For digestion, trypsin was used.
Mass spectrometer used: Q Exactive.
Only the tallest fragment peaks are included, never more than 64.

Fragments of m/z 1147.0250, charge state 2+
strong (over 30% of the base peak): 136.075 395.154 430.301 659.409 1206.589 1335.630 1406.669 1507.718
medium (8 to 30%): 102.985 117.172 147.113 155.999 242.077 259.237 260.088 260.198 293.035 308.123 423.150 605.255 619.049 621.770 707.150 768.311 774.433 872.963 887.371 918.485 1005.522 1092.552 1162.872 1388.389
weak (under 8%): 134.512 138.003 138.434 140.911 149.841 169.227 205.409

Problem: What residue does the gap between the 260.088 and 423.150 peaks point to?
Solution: Gap of 163.062 observed, consistent with residue mass 163.063 for tyrosine (Y).

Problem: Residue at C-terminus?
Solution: Lysine, written K.

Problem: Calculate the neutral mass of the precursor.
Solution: 2292.035 Da. Working: subtract the proton mass 1.00728 from the m/z, then multiply by 2.

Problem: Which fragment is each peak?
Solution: y1+ at 147.113; y2+ at 260.198; y3+ at 430.301; y5+ at 659.409; y6+ at 774.433; y8+ at 918.485; y9+ at 1005.522; y10+ at 1092.552; y11+ at 1206.589; y12+ at 1335.630; y13+ at 1406.669; y14+ at 1507.718; b3+ at 260.088; b4+ at 423.150; b8+ at 887.371; b3-H2O+ at 242.077; b7-H2O+ at 768.311; a4+ at 395.154; int. SGY at 308.123; imm. Y at 136.075

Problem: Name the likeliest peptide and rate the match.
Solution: DSGYYSLTAENSSGSDTQK(ac)IK - very high, 99%

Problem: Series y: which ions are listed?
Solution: y1, y2, y3, y5, y6, y8, y9, y10, y11, y12, y13 and y14.

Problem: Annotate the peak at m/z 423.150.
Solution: The m/z 423.150 peak is b4+, meaning the first 4 residues (DSGY), charge 1+.